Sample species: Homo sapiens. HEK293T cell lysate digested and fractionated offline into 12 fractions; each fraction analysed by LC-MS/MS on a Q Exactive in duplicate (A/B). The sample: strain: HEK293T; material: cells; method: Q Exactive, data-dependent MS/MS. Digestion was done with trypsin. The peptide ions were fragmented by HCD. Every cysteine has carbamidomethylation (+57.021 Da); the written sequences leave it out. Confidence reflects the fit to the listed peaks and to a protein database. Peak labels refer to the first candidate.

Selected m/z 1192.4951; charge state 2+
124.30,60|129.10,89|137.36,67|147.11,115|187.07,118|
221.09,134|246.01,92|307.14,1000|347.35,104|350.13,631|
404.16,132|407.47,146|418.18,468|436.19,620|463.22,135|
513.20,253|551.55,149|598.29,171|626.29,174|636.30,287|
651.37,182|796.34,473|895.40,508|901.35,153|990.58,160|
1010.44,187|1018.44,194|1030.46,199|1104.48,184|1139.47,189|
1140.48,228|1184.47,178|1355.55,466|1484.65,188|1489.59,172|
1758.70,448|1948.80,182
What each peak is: 147.11 y1 +K, 307.14 y2 +C, 436.19 y3 +E, 636.30 y5 +SL, 796.34 y6 +C, 895.40 y7 +V, 1010.44 y8 +D, 1139.47 y9 +E, 1355.55 y11 +TD, 1758.70 y14 +CDK, 221.09 b2 +YG, 350.13 b3 +E, 513.20 b4 +Y, 626.29 b5 +I, 901.35 b7 +CD, 1489.59 b12, 1948.80 b16, 129.10 y1-H2O, 418.18 y3-H2O, 598.29 a5, 187.07 GE internal, 463.22 GEYI internal, 1140.48 y9 isotope
Best match: YGEYICDKTDEDVCSLECK (0.99)
Chemical formula: C98H150N24O39S3
Explained intensity: 78%
Cleavages seen: 14 of 18
Order not fixed by the main ion series: Y1-G2, C6-D7, T9-D10, S15-L16